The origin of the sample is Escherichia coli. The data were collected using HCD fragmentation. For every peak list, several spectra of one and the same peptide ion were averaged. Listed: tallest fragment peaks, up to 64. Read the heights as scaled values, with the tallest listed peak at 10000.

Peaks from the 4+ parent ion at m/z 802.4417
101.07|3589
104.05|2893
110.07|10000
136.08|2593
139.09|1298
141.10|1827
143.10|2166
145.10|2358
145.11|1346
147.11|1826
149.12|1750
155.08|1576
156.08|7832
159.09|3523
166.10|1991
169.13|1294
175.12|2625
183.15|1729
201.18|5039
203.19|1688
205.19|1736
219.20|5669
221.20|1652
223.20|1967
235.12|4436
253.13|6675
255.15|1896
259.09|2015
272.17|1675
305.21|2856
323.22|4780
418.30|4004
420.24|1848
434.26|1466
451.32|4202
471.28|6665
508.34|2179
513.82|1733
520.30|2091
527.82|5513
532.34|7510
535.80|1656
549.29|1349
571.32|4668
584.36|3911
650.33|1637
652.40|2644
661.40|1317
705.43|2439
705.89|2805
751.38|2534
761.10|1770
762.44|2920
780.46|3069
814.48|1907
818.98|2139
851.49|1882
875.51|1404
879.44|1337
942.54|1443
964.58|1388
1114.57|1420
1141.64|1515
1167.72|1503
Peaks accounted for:
| m/z | ion |
|---|---|
| 101.07 | imm. Q |
| 305.21 | intact tag |
| 418.30 | b1 |
| 451.32 | y1 |
| 508.34 | y2 |
| 532.34 | b2 |
| 652.40 | y4 |
| 705.43 | y5-H2O |
| 762.44 | y6-H2O |
| 780.46 | y6 |
| 814.48 | b5 |
| 851.49 | y7 |
| 942.54 | b6 |
| 964.58 | y8 |
| 1141.64 | b8 |
Assignment: [+304.2054]-LNPGQQQAVEFVTGPC[+57.0215]LVLAGAGSGK[+304.2054] [strong, 90%]
PTMs: an iTRAQ 8-plex tag on the N-terminus, carbamidomethylation on C16 and an iTRAQ 8-plex tag on K26
Explained intensity: 24%
Protein's organism: Escherichia coli
Residues the ladder does not order: P3-Q5, Q7-A8, V9-V18, G21-A22, G23-S24